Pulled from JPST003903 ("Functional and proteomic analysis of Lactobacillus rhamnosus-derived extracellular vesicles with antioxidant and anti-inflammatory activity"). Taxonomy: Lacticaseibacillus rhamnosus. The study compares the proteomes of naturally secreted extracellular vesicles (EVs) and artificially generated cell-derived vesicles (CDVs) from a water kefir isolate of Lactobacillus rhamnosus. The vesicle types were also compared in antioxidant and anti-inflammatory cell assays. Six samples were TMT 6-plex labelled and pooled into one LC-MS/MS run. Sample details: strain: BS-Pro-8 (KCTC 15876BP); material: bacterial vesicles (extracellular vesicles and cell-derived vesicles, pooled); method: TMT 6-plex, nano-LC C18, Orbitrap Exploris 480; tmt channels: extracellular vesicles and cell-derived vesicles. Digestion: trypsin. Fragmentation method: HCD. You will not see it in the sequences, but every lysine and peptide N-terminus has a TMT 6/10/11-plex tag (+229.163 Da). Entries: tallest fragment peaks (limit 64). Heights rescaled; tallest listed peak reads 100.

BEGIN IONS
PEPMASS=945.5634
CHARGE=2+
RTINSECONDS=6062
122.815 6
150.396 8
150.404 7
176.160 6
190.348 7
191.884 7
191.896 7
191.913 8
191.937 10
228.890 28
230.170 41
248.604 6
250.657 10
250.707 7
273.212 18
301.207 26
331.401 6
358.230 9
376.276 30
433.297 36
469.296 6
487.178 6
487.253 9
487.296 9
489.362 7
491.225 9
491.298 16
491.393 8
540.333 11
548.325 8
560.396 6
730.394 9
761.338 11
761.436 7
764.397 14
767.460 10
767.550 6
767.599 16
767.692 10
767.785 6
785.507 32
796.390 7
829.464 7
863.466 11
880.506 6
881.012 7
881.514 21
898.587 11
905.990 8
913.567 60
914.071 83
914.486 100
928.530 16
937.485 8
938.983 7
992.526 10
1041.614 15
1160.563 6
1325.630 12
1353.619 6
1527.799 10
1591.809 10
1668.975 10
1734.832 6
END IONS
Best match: QTM[Oxidation]TSVVLPQAIK
Match confidence: 0.90
Formula: C78[13C]8H150N18[15N]2O24S | Mass error: +3.2 ppm | Cleavages seen: 6 of 12 | Order not shown by the fragments: T2-V7, P9-Q10
Ions assigned:
  230.170 intact tag
  785.507 y_5
  376.276 y_1
  928.530 b_7-CH4SO
  1041.614 b_8-CH4SO
  898.587 y_6
  992.526 b_7
  730.394 b_5-CH4SO
  358.230 b_1
  489.362 y_2
  829.464 b_6-CH4SO
  560.396 y_3